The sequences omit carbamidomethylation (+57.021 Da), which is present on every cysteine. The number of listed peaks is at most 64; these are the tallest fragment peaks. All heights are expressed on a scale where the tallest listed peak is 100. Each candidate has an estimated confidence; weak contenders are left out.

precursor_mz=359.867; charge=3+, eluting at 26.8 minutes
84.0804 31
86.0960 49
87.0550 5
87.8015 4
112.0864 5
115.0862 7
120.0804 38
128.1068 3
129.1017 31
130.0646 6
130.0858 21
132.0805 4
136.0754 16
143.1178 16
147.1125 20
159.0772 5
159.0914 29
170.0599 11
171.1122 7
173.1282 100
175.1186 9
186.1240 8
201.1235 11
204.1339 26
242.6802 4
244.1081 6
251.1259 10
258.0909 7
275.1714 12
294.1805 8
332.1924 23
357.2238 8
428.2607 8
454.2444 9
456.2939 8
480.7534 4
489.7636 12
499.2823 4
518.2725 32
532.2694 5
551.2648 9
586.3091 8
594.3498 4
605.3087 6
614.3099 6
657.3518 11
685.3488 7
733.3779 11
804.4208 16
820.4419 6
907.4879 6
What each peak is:
  147.1125 y1+ +K
  294.1805 y2+ +F
  551.2648 y4+ +PC
  820.4419 y6+ +LR
  907.4879 y7+ +S
  454.2444 y7++
  489.7636 y8++ +A
  171.1122 b2+ +VA
  129.1017 y1-H2O+
  130.0858 y1-NH3+
  480.7534 y8-H2O++
  143.1178 a2+
  357.2238 SLR internal
  428.2607 ASLR internal
  84.0804 immonium K-NH3
  86.0960 immonium L/I
  112.0864 immonium R-NH3
  120.0804 immonium F
Peptide matches: {"VASLRPCFK": "secure, 99%"}
PTMs: only the fixed ones
Explained intensity: 41%
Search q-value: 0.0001
Species: Toxoplasma gondii
Measured neutral mass: 1076.579 Da

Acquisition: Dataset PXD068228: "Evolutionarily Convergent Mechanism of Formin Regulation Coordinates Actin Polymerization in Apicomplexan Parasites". The analysed material came from Toxoplasma gondii ME49. Conditions of this sample: strain: ME49; extract: in-gel tryptic digest. Enzymatic digestion was performed using trypsin. The instrument was Orbitrap Eclipse.